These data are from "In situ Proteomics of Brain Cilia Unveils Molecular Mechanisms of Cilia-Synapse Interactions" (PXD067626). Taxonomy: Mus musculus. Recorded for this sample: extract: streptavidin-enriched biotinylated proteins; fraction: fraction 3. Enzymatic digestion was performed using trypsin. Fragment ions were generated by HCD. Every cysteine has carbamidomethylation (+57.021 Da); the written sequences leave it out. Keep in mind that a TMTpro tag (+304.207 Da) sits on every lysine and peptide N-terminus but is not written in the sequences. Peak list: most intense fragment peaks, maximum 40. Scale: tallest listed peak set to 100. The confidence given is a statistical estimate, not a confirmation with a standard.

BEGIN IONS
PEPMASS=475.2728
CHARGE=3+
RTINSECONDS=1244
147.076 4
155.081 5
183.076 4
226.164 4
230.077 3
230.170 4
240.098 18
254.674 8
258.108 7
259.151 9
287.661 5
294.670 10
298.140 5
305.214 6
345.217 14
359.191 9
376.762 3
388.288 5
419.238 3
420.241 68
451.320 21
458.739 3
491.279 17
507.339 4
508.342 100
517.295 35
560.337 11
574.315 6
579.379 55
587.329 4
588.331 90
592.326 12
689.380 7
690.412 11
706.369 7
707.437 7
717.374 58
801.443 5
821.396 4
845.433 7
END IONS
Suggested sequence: DPAEQAGK
How sure: near certain
Modifications: only the fixed ones
Calculated monoisotopic mass: 1422.7964 Da
Share of listed intensity explained: 79%
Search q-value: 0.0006
From protein: Eukaryotic translation initiation factor 4 gamma 3 (Eif4g3, Q80XI3)
Interpreted peaks: {"226.164": "y1++", "240.098": "internal-EQ-H2O", "254.674": "y2++", "258.108": "internal-EQ", "298.140": "internal-PAE", "305.214": "whole tag", "420.241": "b1", "451.320": "y1", "508.342": "y2", "517.295": "b2", "560.337": "a3", "579.379": "y3", "588.331": "b3", "689.380": "a4", "690.412": "y4-NH3", "707.437": "y4", "717.374": "b4", "845.433": "b5"}